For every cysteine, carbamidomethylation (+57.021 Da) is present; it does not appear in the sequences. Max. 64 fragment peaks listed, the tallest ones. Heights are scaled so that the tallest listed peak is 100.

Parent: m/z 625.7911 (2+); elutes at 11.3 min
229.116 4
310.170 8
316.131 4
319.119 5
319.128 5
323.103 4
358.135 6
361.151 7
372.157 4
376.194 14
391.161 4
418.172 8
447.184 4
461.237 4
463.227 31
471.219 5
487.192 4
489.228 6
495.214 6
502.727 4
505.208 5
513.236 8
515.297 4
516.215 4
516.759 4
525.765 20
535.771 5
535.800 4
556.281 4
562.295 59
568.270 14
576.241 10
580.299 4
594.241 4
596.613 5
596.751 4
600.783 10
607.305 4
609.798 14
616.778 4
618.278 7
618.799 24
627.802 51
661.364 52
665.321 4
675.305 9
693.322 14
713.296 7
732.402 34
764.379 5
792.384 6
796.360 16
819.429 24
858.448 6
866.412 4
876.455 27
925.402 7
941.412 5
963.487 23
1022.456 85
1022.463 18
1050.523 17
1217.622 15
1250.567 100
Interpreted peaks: {"y2 +YK": 310.17, "y6": 796.36, "y7 +E": 925.40, "y8 +P": 1022.46, "y9(2+) +L": 568.27, "b2 +DL": 229.12, "b8": 941.41, "y8-H2O(2+)": 502.73, "precursor-H2O(2+)": 616.78, "precursor": 1250.57}
Leading candidate: DLPEGHYEYK - highly likely, 95%
Modifications: none | Molecular formula: C57H79N13O19 | Theoretical neutral mass: 1249.5615 Da | Precursor error: +4.9 ppm | Matched intensity: 28% | Bond coverage: 5 of 9 | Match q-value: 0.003

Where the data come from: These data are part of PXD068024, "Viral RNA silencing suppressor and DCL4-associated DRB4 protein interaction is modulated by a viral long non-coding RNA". Sample from Nicotiana benthamiana. Enzymatic digestion was performed using trypsin.